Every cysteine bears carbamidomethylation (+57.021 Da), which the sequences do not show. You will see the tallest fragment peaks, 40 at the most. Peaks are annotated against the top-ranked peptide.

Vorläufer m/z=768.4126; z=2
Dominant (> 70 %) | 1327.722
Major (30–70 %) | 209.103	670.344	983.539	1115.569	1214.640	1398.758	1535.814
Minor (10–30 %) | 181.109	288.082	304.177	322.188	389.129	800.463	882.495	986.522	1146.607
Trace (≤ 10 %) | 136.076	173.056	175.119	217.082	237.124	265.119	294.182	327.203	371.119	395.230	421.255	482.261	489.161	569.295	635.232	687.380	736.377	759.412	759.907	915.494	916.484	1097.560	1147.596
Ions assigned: 175.119 y1, 687.380 y6, 800.463 y7, 915.494 y8, 986.522 y9, 1115.569 y10, 1214.640 y11, 1327.722 y12, 1398.758 y13, 209.103 b2, 322.188 b3, 421.255 b4, 1097.560 y10-H2O, 304.177 b3-H2O, 181.109 a2, 759.412 precursor-H2O++, 1535.814 precursor, 327.203 int. INV, 759.907 precursor-H2O++ 13C
Putative IDs:
* HALVEADINVLGER 99%
PTMs: none; Elemental formula: C66H110N20O22; Precursor mass error: +0.2 ppm; Explained intensity: 71%; Cleavages seen: 9 of 13; Precursor neutral mass: 1534.811 Da

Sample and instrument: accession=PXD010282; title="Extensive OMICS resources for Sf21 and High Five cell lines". The study's record names Spodoptera frugiperda and Trichoplusia ni. Sample details: strain: High Five; material: cells; extract: tryptic peptides, high pH reversed-phase prefractionated; method: MaxQuant Andromeda peak list, HCD FTMS. Proteins were cut into peptides with trypsin. Fragment peaks have been charge-reduced to 1+ wherever their charge could be determined.